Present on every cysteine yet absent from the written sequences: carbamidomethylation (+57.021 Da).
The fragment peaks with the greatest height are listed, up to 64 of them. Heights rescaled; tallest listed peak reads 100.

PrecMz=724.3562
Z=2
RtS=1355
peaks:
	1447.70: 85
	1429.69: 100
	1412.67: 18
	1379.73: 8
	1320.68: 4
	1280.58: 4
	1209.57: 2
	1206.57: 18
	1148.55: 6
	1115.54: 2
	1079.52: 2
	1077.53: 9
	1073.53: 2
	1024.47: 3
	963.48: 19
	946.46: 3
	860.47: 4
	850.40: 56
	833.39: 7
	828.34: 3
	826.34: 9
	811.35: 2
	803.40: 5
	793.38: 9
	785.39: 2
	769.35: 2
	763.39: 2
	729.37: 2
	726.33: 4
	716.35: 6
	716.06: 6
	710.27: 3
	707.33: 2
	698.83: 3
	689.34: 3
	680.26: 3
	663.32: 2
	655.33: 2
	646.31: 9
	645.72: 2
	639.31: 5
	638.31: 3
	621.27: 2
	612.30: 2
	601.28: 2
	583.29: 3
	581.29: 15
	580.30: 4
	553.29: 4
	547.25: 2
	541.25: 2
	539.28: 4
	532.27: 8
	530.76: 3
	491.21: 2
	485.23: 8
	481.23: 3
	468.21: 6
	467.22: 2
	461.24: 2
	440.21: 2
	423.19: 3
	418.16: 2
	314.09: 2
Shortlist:
1. QLENLGFNAQGEK	99%
Molecular formula: C62H98N18O22
Calculated mass: 1446.7103 Da
Share of listed intensity explained: 52%
Cleavages seen: 9 of 12
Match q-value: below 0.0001
Source protein: WIBG Mago-binding domain-containing protein (PDIGIT_LOCUS8331, A0A9W4UID4)
Residues: 178-190
Peak labels: precursor = 1447.70, y_8 = 850.40, y_9 = 963.48, y_11 = 1206.57, b_5-NH3 = 581.29, y_7 = 793.38, y_10 = 1077.53, y_6 = 646.31, y_5 = 532.27, b_4 = 485.23, y_8-NH3 = 833.39, b_4-NH3 = 468.21, b_5-H2O = 580.30, y_9-NH3 = 946.46, y_10-NH3²⁺ = 530.76, b_6-NH3 = 638.31, b_4-H2O = 467.22, b_6 = 655.33, b_10 = 1115.54, y_4 = 461.24, b_7-NH3 = 785.39

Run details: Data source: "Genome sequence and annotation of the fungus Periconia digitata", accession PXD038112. This sample is of Periconia digitata origin. The sample: strain: Y3 (CNCM I-4278); material: mycelium. Enzyme: trypsin. Data acquired on timsTOF Pro.